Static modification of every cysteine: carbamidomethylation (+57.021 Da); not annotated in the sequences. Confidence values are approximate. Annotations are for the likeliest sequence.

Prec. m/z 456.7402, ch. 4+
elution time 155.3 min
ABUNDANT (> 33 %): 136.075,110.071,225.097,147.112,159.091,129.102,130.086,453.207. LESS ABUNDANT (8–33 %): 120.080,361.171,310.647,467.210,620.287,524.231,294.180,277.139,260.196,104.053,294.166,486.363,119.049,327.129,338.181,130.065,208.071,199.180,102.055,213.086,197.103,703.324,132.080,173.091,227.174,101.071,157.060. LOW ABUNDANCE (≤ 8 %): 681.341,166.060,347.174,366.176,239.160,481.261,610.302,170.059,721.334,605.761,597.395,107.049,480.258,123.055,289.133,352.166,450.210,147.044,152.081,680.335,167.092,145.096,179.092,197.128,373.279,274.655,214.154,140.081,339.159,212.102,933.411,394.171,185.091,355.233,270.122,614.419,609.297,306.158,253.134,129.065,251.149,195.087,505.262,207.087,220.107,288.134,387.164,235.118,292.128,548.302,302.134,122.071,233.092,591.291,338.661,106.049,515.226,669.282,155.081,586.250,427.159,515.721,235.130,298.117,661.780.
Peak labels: 101.07 (immonium Q) | 110.07 (immonium H) | 129.10 (y1-H2O) | 130.09 (y1-NH3) | 136.08 (immonium Y) | 147.11 (y1) | 185.09 (internal-PD-CO) | 199.18 (internal-LL-CO) | 212.10 (internal-PN) | 213.09 (internal-PD) | 227.17 (internal-LL) | 253.13 (b4^2) | 260.20 (y2) | 277.14 (b2-NH3) | 292.13 (internal-YQ) | 294.17 (b2) | 302.13 (b5-NH3^2) | 310.65 (b5^2) | 327.13 (internal-PND) | 352.17 (b6-H2O^2) | 355.23 (internal-QLL) | 361.17 (b6^2) | 373.28 (y3) | 467.21 (b8^2) | 486.36 (y4) | 505.26 (b4) | 515.23 (b9-H2O^2) | 515.72 (b9-NH3^2) | 524.23 (b9^2) | 597.40 (y5-NH3) | 605.76 (b10^2) | 614.42 (y5) | 620.29 (b5) | 703.32 (b6-H2O) | 721.33 (b6) | 933.41 (b8)
Putative peptide: HRPNDTPDNYQLLLK [0.99]
Modified residues: none
Molecular formula: C80H126N24O25
Mass error: -0.5 ppm
Intensity explained: 53%
Bonds covered: 11 of 14
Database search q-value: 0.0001
Measured neutral mass: 1822.932 Da
Residues whose order the peaks leave open: H1-R2, P3-N4, P7-D8
Further peaks fit a co-eluting peptide: SHLDMTAEWFK [z=3] - 225.10 (b2) | 294.18 (y2) | 338.18 (b3) | 453.21 (b4) | 480.26 (y3) | 609.30 (y4) | 680.34 (y5)

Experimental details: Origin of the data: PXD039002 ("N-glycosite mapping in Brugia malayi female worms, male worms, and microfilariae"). Species: Brugia malayi. The study maps N-linked glycosylation sites across the proteome of the filarial parasite Brugia malayi at three host stages: adult female worms, adult male worms and microfilariae. Tryptic peptides were deglycosylated with PNGase F in 18O water, either without enrichment (total) or after Fbs1-GYR enrichment of N-glycopeptides. Each stage sample was a pooled lysate analysed in technical triplicate. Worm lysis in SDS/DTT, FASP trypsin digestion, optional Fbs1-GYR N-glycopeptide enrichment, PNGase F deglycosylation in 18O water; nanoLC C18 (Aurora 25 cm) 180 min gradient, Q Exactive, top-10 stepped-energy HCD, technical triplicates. Conditions of this sample: material: whole worms; time: adult male; treatment: PNGase F deglycosylation in 18O water; extract: total tryptic peptides (no enrichment). Proteins were digested with trypsin. Mass spectrometer used: Q Exactive.